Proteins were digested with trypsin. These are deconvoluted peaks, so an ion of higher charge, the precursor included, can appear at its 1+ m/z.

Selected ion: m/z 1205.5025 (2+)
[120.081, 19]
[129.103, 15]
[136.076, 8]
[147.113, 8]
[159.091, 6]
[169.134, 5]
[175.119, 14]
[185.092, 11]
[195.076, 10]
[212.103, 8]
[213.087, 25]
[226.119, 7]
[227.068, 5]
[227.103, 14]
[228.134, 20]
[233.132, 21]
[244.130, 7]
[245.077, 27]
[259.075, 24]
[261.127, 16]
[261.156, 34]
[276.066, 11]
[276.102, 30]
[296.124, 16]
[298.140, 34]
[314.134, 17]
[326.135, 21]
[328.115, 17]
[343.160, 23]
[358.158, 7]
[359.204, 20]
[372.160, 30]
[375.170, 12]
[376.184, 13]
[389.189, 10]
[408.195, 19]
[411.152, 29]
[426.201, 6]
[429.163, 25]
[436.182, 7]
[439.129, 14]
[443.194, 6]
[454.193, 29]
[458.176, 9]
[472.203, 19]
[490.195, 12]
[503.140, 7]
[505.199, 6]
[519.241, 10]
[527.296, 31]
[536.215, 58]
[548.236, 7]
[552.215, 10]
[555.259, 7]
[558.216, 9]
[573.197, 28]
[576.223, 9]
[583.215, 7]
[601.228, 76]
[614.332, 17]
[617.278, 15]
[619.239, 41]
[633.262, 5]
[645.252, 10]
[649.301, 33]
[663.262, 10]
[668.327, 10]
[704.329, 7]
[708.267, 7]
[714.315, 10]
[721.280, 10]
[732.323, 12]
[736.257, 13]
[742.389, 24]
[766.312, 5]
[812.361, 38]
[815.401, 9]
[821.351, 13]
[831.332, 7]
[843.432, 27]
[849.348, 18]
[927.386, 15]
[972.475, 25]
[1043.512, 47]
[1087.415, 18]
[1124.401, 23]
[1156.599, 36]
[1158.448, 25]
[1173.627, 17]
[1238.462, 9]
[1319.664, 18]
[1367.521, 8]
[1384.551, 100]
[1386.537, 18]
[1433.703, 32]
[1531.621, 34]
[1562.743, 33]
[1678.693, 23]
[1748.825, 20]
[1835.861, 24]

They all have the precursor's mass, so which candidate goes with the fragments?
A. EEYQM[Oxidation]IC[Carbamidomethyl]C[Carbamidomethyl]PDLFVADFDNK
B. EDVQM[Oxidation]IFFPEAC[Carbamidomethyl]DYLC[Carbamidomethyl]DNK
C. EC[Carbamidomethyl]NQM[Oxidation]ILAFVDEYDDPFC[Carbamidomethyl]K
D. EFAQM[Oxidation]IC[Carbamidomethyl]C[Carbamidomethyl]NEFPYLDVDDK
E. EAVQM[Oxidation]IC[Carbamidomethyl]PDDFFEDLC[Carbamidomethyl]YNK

B, namely EDVQM[Oxidation]IFFPEAC[Carbamidomethyl]DYLC[Carbamidomethyl]DNK. A count of matched b and y ions gives 3 for A, 17 for B, 1 for C, 1 for D and 3 for E.

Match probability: 99%
Fragment matches:
mz,ion
120.081,F immonium
129.103,y1-H2O
136.076,Y immonium
147.113,y1
227.068,b2-H2O
244.130,y2-NH3
245.077,b2
261.156,y2
298.140,internal PEA
326.135,b3-H2O
343.160,internal DVQ
375.170,internal VQM[Oxidation]
376.184,y3
408.195,internal M[Oxidation]IF
439.129,internal C[Carbamidomethyl]DY
454.193,b4-H2O
472.203,b4
490.195,internal DVQM[Oxidation]
536.215,y4
552.215,internal C[Carbamidomethyl]DYL
573.197,internal PEAC[Carbamidomethyl]D
601.228,b5-H2O
619.239,b5
649.301,y5
668.327,b6-CH4SO
704.329,a6
714.315,b6-H2O
732.323,b6
736.257,internal PEAC[Carbamidomethyl]DY
766.312,y12++
812.361,y6
831.332,y13-NH3++
927.386,y7
1087.415,y8
1158.448,y9
1367.521,y11-NH3
1384.551,y11
1531.621,y12
1678.693,y13